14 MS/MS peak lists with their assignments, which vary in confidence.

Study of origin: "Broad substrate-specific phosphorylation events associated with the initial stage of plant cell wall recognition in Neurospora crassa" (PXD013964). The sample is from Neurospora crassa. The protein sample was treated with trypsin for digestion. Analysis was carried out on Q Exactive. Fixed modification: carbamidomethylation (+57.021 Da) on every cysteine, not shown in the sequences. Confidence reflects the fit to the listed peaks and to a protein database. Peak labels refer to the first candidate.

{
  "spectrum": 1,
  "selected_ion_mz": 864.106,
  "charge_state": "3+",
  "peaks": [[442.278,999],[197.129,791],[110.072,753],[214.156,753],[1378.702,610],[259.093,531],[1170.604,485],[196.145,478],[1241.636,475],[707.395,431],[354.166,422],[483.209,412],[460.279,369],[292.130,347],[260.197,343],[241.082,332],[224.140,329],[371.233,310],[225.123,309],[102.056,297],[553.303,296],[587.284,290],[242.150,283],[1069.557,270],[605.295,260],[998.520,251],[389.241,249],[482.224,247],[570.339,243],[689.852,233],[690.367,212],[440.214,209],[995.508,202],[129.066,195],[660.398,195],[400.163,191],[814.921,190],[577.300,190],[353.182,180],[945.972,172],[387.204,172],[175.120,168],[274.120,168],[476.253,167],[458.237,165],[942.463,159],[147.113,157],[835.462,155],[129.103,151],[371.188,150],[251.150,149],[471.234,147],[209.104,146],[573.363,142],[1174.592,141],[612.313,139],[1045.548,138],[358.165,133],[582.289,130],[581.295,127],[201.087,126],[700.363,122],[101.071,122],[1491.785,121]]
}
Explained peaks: 101.071 [a_1], 102.056 [Imm-E], 110.072 [Imm-H], 175.120 [y_1], 209.104 [internal-HA], 214.156 [a_2], 224.140 [b_2-H2O], 225.123 [b_2-NH3], 241.082 [internal-EE-H2O], 242.150 [b_2], 251.150 [internal-HL], 259.093 [internal-EE], 292.130 [internal-YQ], 353.182 [b_3-H2O], 354.166 [b_3-NH3], 371.188 [b_3], 400.163 [internal-FDH], 442.278 [y_4], 482.224 [b_4-H2O], 483.209 [b_4-NH3], 570.339 [y_5], 577.300 [y_10-NH3^2], 581.295 [b_5-H2O], 612.313 [y_11-H2O^2], 689.852 [y_12^2], 690.367 [y_6-NH3], 707.395 [y_6], 814.921 [y_14^2], 835.462 [y_7], 942.463 [b_8-H2O], 945.972 [y_16^2], 995.508 [y_17^2], 998.520 [y_8], 1069.557 [y_9], 1170.604 [y_10], 1241.636 [y_11], 1378.702 [y_12], 1491.785 [y_13]
Proposed peptide: QLEEVVFDHLHATAYQHQPLGR selected as M+2
Conf.: 99%
Other contenders: n/a

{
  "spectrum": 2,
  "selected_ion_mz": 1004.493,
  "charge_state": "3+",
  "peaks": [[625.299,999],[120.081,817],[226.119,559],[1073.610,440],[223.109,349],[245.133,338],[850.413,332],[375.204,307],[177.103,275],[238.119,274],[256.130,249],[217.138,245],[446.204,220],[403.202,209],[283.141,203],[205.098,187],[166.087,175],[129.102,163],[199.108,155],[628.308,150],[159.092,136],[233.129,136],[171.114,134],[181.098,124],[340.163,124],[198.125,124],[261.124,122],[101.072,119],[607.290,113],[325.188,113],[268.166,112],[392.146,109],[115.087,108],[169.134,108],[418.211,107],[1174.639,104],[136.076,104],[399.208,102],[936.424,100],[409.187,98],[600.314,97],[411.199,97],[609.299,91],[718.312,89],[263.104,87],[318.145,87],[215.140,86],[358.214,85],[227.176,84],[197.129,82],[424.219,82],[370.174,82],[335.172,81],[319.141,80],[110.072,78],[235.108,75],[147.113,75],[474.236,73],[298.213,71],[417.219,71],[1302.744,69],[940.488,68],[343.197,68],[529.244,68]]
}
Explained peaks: 101.072 [Imm-Q], 120.081 [Imm-F], 136.076 [Imm-Y], 166.087 [y_1], 205.098 [y_2-H2O], 217.138 [a_2], 223.109 [y_2], 226.119 [internal-AGP], 238.119 [internal-ASP-H2O], 245.133 [b_2], 256.130 [internal-ASP], 283.141 [internal-PGQ], 318.145 [internal-PYG], 325.188 [internal-VPQ], 340.163 [internal-GPGQ], 343.197 [internal-ITAG], 358.214 [b_3], 370.174 [y_3], 403.202 [internal-PTGF], 409.187 [y_4-H2O], 417.219 [internal-MITA], 424.219 [internal-PQPT], 446.204 [internal-PYGQ], 607.290 [y_6-H2O], 625.299 [y_6], 628.308 [internal-PQPTGF], 850.413 [y_8], 940.488 [b_10]
Proposed peptide: LMITAGPGQASPAPYGQTN(deam)GFVPQPTGFGF selected as M+2
Conf.: 45%
Other contenders: LMITAGPGQASPAPYGQTNGFVPQPTGFGF selected as M+3 (prob. 45%)

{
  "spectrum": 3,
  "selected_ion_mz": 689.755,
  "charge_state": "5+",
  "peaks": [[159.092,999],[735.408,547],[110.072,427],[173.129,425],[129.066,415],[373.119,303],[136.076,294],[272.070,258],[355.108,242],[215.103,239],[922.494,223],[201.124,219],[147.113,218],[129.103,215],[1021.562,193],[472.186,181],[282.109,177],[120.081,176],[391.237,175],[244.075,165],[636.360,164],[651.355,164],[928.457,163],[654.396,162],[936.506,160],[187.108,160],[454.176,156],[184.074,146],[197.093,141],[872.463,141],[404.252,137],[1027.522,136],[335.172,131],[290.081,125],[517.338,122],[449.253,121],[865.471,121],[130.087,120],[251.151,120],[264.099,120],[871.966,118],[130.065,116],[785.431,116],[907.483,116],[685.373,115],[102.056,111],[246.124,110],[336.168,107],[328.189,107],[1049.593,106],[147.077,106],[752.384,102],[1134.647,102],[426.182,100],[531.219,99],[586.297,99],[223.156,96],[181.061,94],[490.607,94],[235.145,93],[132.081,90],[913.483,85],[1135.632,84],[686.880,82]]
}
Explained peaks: 102.056 [a_1], 110.072 [Imm-H], 129.103 [y_1-H2O], 130.087 [y_1-NH3], 136.076 [Imm-Y], 147.113 [y_1], 159.092 [Imm-W], 173.129 [internal-TV-CO], 201.124 [internal-TV], 223.156 [internal-HI-CO], 251.151 [internal-HI], 272.070 [b_2-H2O], 290.081 [b_2], 336.168 [internal-PTH], 373.119 [b_3-H2O], 404.252 [y_4], 449.253 [internal-PTHL], 472.186 [b_4-H2O], 490.607 [y_13^3], 517.338 [y_5], 636.360 [y_11^2], 654.396 [y_6], 686.880 [y_12^2], 735.408 [y_13^2], 785.431 [y_7], 871.966 [y_15^2], 872.463 [y_15^2 M+1], 907.483 [y_16^2], 922.494 [y_8], 1021.562 [y_9], 1134.647 [y_10]
Proposed peptide: ECTVVYATHILDNLASWPTHLVHMHLGTVK selected as M+2
Conf.: 80%
Other contenders: ECTVVYATHILDN(deam)LASWPTHLVHMHLGTVK selected as M+1 (prob. 5%)

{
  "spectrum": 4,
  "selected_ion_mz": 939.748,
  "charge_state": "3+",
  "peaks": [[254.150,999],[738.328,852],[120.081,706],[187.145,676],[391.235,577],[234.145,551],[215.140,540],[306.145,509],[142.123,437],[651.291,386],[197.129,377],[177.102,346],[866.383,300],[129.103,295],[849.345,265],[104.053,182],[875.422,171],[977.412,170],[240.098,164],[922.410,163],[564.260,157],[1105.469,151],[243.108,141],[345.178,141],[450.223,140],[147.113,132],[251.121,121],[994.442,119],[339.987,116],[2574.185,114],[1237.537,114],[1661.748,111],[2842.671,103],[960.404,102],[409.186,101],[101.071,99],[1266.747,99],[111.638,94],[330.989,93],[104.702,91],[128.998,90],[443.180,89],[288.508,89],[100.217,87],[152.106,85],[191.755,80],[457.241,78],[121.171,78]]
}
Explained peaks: 101.071 [Imm-Q], 104.053 [Imm-M], 120.081 [Imm-F], 129.103 [y_1-H2O], 147.113 [y_1], 187.145 [a_2], 197.129 [b_2-H2O], 215.140 [b_2], 234.145 [y_2], 243.108 [internal-QN], 254.150 [b_3-H2O], 306.145 [internal-TGF], 345.178 [y_3-H2O], 450.223 [y_4], 564.260 [y_5], 651.291 [y_6], 738.328 [y_7], 849.345 [y_8-NH3], 866.383 [y_8], 960.404 [y_17-NH3^2], 977.412 [y_9-NH3], 994.442 [y_9], 1105.469 [y_10-NH3]
Proposed peptide: LTGFMGGSQNKNDNDNQQQSSNSESK selected as M+2
Conf.: 45%
Other contenders: LTGFMGGSQNKNDNDN(deam)QQQSSNSESK selected as M+1 (prob. 25%); LTGFMGGSQNKNDNDNQ(deam)QQSSNSESK selected as M+1 (prob. 5%)

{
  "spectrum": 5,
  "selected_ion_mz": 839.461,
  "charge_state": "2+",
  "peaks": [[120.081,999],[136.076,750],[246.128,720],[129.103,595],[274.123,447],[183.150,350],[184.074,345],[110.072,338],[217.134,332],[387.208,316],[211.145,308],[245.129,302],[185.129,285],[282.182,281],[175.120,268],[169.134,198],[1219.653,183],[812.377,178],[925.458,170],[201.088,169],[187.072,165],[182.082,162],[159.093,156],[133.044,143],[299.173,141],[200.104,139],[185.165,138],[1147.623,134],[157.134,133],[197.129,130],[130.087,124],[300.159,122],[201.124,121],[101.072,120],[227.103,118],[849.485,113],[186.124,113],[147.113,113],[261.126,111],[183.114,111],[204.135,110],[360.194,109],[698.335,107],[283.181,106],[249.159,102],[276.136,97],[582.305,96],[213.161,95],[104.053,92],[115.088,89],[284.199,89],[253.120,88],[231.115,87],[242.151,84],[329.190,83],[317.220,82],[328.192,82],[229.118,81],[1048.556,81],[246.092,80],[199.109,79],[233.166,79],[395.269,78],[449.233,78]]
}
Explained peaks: 129.103 [y_1-H2O], 130.087 [y_1-NH3], 133.044 [a_1], 136.076 [Imm-Y], 147.113 [y_1], 186.124 [y_2-H2O], 204.135 [y_2], 242.151 [internal-LAG], 246.128 [a_2], 274.123 [b_2], 284.199 [internal-LGL], 317.220 [y_3], 387.208 [b_3], 849.485 [y_9]
Proposed peptide: CLLAGEALGLGYAALGK selected as M+1
Conf.: 85%
Other contenders: n/a

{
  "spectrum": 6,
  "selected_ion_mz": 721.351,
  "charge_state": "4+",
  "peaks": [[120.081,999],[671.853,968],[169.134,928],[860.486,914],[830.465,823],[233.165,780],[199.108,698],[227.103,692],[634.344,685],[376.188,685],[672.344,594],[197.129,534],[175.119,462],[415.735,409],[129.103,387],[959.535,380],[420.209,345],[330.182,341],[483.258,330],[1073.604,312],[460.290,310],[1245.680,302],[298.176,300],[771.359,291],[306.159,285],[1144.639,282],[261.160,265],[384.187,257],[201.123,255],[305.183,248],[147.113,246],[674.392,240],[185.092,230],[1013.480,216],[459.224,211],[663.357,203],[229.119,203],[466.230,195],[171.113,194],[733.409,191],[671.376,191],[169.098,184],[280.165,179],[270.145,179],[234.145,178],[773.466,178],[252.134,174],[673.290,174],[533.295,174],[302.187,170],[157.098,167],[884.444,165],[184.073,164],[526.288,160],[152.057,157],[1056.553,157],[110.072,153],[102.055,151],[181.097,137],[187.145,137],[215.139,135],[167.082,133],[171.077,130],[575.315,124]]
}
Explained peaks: 102.055 [Imm-E], 120.081 [Imm-F], 129.103 [y_1-H2O], 147.113 [y_1], 233.165 [a_2], 234.145 [y_2], 252.134 [internal-PAT-H2O], 261.160 [b_2], 270.145 [internal-PAT], 280.165 [internal-PVT-H2O], 298.176 [internal-PVT], 305.183 [y_3], 376.188 [b_3], 415.735 [y_8^2], 420.209 [y_4], 526.288 [internal-PVTID], 533.295 [y_5], 634.344 [y_6], 733.409 [y_7], 830.465 [y_8], 1056.553 [b_9]
Proposed peptide: IFDLADQRPATS(ph)PSGTSPEPVTIDASK selected as M+2
Conf.: 50%
Other contenders: IFDLADQRPATSPSGTS(ph)PEPVTIDASK selected as M+2 (prob. 20%); IFDLADQRPAT(ph)SPSGTSPEPVTIDASK selected as M+2 (prob. 10%); IFDLADQRPATSPS(ph)GTSPEPVTIDASK selected as M+2 (prob. 5%)

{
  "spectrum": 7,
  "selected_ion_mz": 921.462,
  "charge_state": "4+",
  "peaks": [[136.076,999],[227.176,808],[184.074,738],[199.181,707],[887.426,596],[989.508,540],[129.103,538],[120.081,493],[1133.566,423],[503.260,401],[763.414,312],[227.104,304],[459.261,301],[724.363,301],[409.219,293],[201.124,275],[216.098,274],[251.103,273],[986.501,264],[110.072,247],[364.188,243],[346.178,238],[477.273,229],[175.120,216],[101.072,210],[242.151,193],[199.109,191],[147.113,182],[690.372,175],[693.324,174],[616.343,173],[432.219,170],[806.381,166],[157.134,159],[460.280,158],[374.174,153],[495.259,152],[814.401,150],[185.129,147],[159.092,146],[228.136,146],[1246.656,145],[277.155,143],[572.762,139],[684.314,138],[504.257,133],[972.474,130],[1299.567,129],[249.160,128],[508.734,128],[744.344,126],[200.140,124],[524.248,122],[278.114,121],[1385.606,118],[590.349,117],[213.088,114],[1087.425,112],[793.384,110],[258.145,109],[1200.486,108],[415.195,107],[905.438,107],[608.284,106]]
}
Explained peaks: 101.072 [Imm-Q], 110.072 [Imm-H], 120.081 [Imm-F], 129.103 [y_1-H2O], 136.076 [Imm-Y], 147.113 [y_1], 199.181 [a_2], 227.176 [b_2], 346.178 [internal-ISY-H2O], 364.188 [internal-ISY], 374.174 [internal-PEF], 415.195 [y_4-NH3], 432.219 [y_4], 477.273 [internal-LISY], 495.259 [y_9^2], 503.260 [y_5], 590.349 [b_5], 616.343 [y_6], 763.414 [y_7], 972.474 [y_9-NH3], 989.508 [y_9]
Proposed peptide: LLISYLQPDLDSHCDFLVALYNTPEFIANNGK selected as M+2
Conf.: 60%
Other contenders: LLISYLQPDLDSHCDFLVALYN(deam)TPEFIANNGK selected as M+1 (prob. 20%); LLISYLQ(deam)PDLDSHCDFLVALYNTPEFIANNGK selected as M+1 (prob. 10%)

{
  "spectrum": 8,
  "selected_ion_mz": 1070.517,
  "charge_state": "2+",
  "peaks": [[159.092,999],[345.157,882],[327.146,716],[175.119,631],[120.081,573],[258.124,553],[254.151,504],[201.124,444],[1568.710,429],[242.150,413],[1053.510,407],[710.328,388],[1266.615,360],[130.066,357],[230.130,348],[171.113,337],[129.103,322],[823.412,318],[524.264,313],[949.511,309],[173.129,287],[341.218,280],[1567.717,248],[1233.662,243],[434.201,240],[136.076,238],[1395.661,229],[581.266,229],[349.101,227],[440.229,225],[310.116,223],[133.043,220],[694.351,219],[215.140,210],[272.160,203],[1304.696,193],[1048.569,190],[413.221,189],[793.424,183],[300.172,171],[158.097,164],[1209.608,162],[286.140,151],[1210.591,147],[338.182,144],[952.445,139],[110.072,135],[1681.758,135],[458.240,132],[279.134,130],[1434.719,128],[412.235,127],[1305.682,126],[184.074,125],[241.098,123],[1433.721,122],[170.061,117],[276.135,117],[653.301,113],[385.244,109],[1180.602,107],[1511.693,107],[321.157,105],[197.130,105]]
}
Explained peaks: 136.076 [Imm-Y], 159.092 [Imm-W], 171.113 [internal-LG], 173.129 [internal-SL-CO], 175.119 [y_1], 201.124 [internal-SL], 230.130 [a_2], 254.151 [internal-ASL-H2O], 258.124 [b_2], 272.160 [internal-ASL], 286.140 [internal-LGD], 321.157 [y_2-NH3], 327.146 [b_3-H2O], 338.182 [y_2], 345.157 [b_3], 385.244 [internal-ASLL], 440.229 [b_4-H2O], 458.240 [b_4], 524.264 [y_3], 653.301 [y_4], 710.328 [y_5], 823.412 [y_6], 952.445 [y_7], 1053.510 [y_8], 1209.608 [y_10], 1266.615 [y_11], 1395.661 [y_12], 1567.717 [y_14], 1568.710 [y_14 M+1]
Proposed peptide: WASLLGDEGGVTELGEWYR selected as M+2
Conf.: 99%
Other contenders: n/a

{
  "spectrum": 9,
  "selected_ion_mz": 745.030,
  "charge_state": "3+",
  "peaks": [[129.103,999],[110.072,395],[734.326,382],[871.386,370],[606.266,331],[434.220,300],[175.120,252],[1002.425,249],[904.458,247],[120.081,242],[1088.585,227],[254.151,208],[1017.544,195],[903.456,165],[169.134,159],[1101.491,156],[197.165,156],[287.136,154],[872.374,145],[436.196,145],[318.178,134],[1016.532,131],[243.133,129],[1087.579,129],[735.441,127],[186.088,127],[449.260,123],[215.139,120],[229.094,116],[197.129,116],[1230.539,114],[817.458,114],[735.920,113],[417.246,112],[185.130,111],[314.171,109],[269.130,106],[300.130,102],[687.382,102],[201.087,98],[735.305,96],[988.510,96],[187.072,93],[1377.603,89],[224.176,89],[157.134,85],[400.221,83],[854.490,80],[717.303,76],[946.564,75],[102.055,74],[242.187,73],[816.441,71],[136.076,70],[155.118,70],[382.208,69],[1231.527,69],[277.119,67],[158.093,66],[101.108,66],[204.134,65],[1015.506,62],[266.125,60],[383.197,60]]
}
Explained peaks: 101.108 [a_1], 102.055 [Imm-E], 110.072 [Imm-H], 120.081 [Imm-F], 158.093 [y_1-NH3], 175.120 [y_1], 224.176 [b_2-H2O], 242.187 [b_2], 266.125 [y_4-H2O^2], 300.130 [internal-NNA], 314.171 [internal-LAE], 434.220 [y_3], 436.196 [y_7^2], 606.266 [y_5], 717.303 [y_6-NH3], 734.326 [y_6], 871.386 [y_7], 1002.425 [y_8], 1101.491 [y_9], 1230.539 [y_10], 1377.603 [y_11]
Proposed peptide: KLAEINNAFEVMHQGDCVR selected as M+2
Conf.: 95%
Other contenders: n/a

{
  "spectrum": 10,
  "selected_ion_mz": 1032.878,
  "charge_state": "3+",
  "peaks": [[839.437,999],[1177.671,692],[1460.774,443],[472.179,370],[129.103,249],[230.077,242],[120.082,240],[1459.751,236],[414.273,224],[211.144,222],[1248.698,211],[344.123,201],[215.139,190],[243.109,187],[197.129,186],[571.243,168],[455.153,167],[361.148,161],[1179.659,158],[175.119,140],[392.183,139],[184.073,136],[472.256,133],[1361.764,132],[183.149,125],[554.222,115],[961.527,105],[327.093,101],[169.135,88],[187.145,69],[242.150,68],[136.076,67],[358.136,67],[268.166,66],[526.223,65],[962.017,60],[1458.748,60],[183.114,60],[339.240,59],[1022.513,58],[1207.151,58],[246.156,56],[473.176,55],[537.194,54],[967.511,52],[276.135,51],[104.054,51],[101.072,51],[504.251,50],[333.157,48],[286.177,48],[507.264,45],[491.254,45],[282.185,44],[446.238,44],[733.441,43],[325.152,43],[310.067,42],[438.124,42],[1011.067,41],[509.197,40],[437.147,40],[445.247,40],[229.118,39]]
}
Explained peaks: 101.072 [Imm-Q], 120.082 [Imm-F], 136.076 [Imm-Y], 175.119 [y_1], 183.149 [internal-PL-CO], 211.144 [internal-PL], 229.118 [internal-DL], 230.077 [b_2], 243.109 [internal-NQ], 246.156 [y_2], 276.135 [internal-QF], 327.093 [b_3-NH3], 333.157 [internal-GQF], 339.240 [internal-PLK], 344.123 [b_3], 358.136 [internal-DNQ], 392.183 [internal-LYD], 446.238 [y_4], 455.153 [b_4-NH3], 472.179 [b_4], 554.222 [b_5-NH3], 571.243 [b_5], 839.437 [y_8], 961.527 [y_18^2], 1011.067 [y_19^2], 1177.671 [y_11], 1248.698 [y_12]
Proposed peptide: NDNQVLYDLVGQFLDLAPLKPPQAAEAR selected as M+1
Conf.: 90%
Other contenders: n/a

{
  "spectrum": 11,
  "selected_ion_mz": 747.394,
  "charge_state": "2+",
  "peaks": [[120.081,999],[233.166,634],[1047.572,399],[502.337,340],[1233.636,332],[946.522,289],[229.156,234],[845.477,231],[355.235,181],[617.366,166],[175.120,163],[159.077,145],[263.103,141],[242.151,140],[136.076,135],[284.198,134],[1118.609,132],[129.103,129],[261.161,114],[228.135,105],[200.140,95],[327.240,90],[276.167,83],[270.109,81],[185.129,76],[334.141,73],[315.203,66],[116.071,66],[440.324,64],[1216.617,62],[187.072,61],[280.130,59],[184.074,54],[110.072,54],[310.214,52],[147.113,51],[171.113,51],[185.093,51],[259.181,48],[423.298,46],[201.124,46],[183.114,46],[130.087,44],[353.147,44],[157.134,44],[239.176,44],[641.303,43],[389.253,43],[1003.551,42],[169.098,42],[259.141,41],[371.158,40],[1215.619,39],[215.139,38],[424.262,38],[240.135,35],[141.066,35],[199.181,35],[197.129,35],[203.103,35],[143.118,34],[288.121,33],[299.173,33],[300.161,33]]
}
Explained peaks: 120.081 [Imm-F], 159.077 [internal-N(deam)A-CO], 175.120 [y_1], 183.114 [internal-TV-H2O], 185.093 [internal-TT-H2O], 187.072 [internal-N(deam)A], 197.129 [internal-IT-H2O], 201.124 [internal-TV], 203.103 [internal-TT], 215.139 [internal-IT], 233.166 [a_2], 259.141 [y_2-NH3], 261.161 [b_2], 263.103 [internal-FN(deam)], 270.109 [internal-N(deam)AT-H2O], 276.167 [y_2], 288.121 [internal-N(deam)AT], 334.141 [internal-FN(deam)A], 389.253 [y_3], 502.337 [y_4], 617.366 [y_5], 845.477 [y_7], 946.522 [y_8], 1047.572 [y_9], 1118.609 [y_10], 1215.619 [y_11-H2O], 1216.617 [y_11-NH3], 1233.636 [y_11]
Proposed peptide: LFN(deam)ATTVEDLITR
Conf.: 99%
Other contenders: n/a

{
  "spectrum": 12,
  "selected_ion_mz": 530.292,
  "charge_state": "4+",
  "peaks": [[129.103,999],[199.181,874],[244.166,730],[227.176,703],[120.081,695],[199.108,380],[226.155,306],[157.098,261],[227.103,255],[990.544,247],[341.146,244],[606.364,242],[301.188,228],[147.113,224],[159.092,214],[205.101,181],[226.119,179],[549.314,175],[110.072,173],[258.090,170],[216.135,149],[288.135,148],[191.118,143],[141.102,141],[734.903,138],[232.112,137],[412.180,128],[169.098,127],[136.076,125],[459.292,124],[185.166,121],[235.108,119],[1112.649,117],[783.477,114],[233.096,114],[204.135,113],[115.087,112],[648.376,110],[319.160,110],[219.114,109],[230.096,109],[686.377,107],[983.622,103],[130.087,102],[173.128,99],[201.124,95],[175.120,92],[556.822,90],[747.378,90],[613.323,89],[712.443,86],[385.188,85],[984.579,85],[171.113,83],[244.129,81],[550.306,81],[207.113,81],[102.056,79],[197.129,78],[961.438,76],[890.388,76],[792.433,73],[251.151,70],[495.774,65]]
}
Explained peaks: 102.056 [Imm-E], 120.081 [Imm-F], 129.103 [y_1-H2O], 130.087 [y_1-NH3], 147.113 [y_1], 159.092 [Imm-W], 199.181 [a_2], 226.155 [y_2-H2O], 227.176 [b_2], 244.166 [y_2], 341.146 [internal-PEN], 385.188 [internal-PTW], 412.180 [internal-PENA], 459.292 [y_4], 495.774 [y_8^2], 606.364 [y_5], 648.376 [b_6-H2O], 792.433 [y_6], 990.544 [y_8]
Proposed peptide: LLVPENAFDKPTWFSKPK selected as M+1
Conf.: 85%
Other contenders: n/a

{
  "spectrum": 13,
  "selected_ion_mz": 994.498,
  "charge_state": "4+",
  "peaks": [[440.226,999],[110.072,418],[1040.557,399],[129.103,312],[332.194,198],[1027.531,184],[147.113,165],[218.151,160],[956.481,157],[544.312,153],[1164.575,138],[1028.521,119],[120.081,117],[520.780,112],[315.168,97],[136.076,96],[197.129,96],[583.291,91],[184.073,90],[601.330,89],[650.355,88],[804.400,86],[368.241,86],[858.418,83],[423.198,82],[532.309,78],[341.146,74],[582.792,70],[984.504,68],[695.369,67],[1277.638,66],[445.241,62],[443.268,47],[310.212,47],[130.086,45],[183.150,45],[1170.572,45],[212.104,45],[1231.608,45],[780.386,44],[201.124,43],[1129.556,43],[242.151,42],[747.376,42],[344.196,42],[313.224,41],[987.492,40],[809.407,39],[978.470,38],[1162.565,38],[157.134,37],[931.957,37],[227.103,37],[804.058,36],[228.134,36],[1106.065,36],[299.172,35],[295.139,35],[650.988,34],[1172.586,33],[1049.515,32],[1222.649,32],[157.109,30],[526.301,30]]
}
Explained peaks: 110.072 [Imm-H], 120.081 [Imm-F], 129.103 [y_1-H2O], 130.086 [y_1-NH3], 136.076 [Imm-Y], 147.113 [y_1], 201.124 [y_2-NH3], 212.104 [b_4-NH3^2], 218.151 [y_2], 227.103 [internal-PE], 228.134 [internal-NL], 299.172 [internal-INA], 315.168 [y_3-NH3], 332.194 [y_3], 341.146 [internal-PEN], 423.198 [b_4-NH3], 440.226 [b_4], 520.780 [b_9^2], 532.309 [y_5], 582.792 [y_10^2], 583.291 [y_10^2 M+1], 601.330 [internal-PLKFD], 650.355 [b_6], 695.369 [y_6], 780.386 [b_20^3], 804.058 [b_21^3], 809.407 [y_7], 858.418 [b_15^2], 931.957 [b_16^2], 956.481 [y_8], 978.470 [y_26^3], 1027.531 [y_9], 1040.557 [b_9], 1129.556 [y_20^2], 1164.575 [y_10]
Proposed peptide: RAPDPLKFDPENPTHFSFLEAATNLHAFNYSINAK selected as M+2
Conf.: 75%
Other contenders: RAPDPLKFDPENPTHFSFLEAATN(deam)LHAFNYSINAK selected as M+1 (prob. 5%)

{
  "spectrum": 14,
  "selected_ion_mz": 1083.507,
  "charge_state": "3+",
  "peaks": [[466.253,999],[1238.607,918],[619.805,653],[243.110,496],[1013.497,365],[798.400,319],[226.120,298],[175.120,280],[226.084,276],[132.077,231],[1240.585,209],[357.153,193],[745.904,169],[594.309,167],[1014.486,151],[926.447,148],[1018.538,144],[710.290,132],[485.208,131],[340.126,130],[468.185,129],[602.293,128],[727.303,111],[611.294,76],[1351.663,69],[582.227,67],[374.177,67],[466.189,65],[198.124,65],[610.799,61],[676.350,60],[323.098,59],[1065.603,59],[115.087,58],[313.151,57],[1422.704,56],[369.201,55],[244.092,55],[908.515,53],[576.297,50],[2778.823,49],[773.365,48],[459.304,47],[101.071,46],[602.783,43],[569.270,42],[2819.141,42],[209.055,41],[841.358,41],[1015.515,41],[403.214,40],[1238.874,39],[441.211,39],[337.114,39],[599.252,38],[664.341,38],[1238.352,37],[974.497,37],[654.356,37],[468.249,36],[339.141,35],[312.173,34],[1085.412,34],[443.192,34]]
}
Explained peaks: 101.071 [Imm-Q], 175.120 [y_1], 198.124 [internal-PQ-CO], 226.084 [b_2-NH3], 226.120 [internal-PQ], 243.110 [b_2], 244.092 [internal-QD], 312.173 [y_2], 313.151 [internal-PQS], 339.141 [b_3-H2O], 340.126 [b_3-NH3], 357.153 [b_3], 369.201 [y_3], 441.211 [internal-PQSQ], 443.192 [internal-QAQD], 466.253 [y_4], 468.185 [b_4-NH3], 485.208 [b_4], 582.227 [b_5-NH3], 594.309 [y_5], 599.252 [b_5], 610.799 [y_11-H2O^2], 611.294 [y_11-NH3^2], 619.805 [y_11^2], 676.350 [y_12^2], 710.290 [b_6-NH3], 727.303 [b_6], 798.400 [y_7], 841.358 [b_7], 926.447 [y_8], 1013.497 [y_9], 1238.607 [y_11], 1351.663 [y_12], 1422.704 [y_13]
Proposed peptide: NQNQNQNQNQAQDQTAALPQSQGFQPGHR selected as M+1
Conf.: 90%
Other contenders: n/a